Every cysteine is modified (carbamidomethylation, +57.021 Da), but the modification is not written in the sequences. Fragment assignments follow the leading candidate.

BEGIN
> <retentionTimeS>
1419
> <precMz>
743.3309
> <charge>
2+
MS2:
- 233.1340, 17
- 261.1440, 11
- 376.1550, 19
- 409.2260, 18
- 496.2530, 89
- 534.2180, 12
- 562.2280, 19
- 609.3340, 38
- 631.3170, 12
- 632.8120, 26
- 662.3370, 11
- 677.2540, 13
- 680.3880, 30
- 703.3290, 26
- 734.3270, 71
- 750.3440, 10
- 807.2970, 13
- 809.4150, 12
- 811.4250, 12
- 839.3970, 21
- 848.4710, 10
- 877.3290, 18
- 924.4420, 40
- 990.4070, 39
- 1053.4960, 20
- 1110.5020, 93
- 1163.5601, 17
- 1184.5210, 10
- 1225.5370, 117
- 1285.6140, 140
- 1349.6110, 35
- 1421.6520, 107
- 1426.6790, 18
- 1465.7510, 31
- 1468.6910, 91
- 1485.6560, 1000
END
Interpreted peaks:
y3: 409.2260
y4: 496.2530
y5: 609.3340
y7: 809.4150
y8: 924.4420
y9: 1053.4960
y10: 1110.5020
y11: 1225.5370
b3: 376.1550
b5: 562.2280
b6: 677.2540
b8: 877.3290
b9: 990.4070
a2: 233.1340
p-H2O++: 734.3270
p: 1485.6560
Sequence: M(+15.99)IDGEDEAISFSR
Probability correct: 0.99
Runners-up: none in contention
Elemental formula: C61H96N16O25S
Theoretical neutral mass: 1484.6453 Da
Residues whose order the peaks leave open: M1-I2, E7-A8, F11-R13

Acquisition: The specimen is from Phytophthora nicotianae. Protease used: trypsin. Data were collected on timsTOF Pro.